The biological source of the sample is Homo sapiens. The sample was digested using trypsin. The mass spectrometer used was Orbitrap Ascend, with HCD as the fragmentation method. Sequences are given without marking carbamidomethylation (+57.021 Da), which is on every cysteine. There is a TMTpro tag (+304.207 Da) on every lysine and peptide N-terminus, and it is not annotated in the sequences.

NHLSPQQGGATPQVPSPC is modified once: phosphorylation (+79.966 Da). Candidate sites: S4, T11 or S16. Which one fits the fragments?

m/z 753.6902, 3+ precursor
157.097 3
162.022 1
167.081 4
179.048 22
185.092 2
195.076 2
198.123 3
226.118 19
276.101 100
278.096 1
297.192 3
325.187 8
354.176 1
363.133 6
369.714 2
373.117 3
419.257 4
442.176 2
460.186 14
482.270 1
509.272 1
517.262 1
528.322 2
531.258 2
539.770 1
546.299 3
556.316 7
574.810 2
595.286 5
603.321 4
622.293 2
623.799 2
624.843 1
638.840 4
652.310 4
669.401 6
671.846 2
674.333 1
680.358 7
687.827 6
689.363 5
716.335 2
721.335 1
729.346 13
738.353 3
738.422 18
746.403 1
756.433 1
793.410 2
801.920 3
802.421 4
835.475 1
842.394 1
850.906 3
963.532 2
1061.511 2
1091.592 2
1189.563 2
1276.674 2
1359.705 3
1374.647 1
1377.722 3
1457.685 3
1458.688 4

Take b7++ at 595.286, b9++ at 652.310 and b10++ at 687.827: this evidence fits S4 and not T11. Checked against y3+ at 363.133, y4+ at 460.186 and b10++ at 687.827: S4 fits, no fit for S16. Site = S4; peptide = NHLS(ph)PQQGGATPQVPSPC.

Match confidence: very high
Explained peaks: 157.10 int PS-CO; 167.08 int PS-H2O; 179.05 y1+; 185.09 int PS; 198.12 int PQ-CO; 226.12 int PQ; 276.10 y2+; 325.19 int PQV; 354.18 int PQQ; 363.13 y3+; 369.71 b4-H3PO4++; 419.26 b1+; 442.18 y4-H2O+; 460.19 y4+; 482.27 b6-H3PO4++; 509.27 int PQVPS; 528.32 a2+; 531.26 b6++; 546.30 b7-H3PO4++; 556.32 b2+; 574.81 b8-H3PO4++; 595.29 b7++; 603.32 b9-H3PO4++; 623.80 b8++; 638.84 b10-H3PO4++; 652.31 b9++; 669.40 b3+; 687.83 b10++; 689.36 b11-H3PO4++; 729.35 b11-H2O++; 738.35 b11++; 738.42 b4-H3PO4+; 801.92 b13-H3PO4++; 802.42 b13-H3PO4++ isotope; 835.48 b5-H3PO4+; 842.39 b13-NH3++; 850.91 b13++; 963.53 b6-H3PO4+; 1061.51 b6+; 1091.59 b7-H3PO4+; 1189.56 b7+; 1276.67 b10-H3PO4+; 1374.65 b10+; 1377.72 b11-H3PO4+; 1457.69 b11-H2O+; 1458.69 b11-H2O+ isotope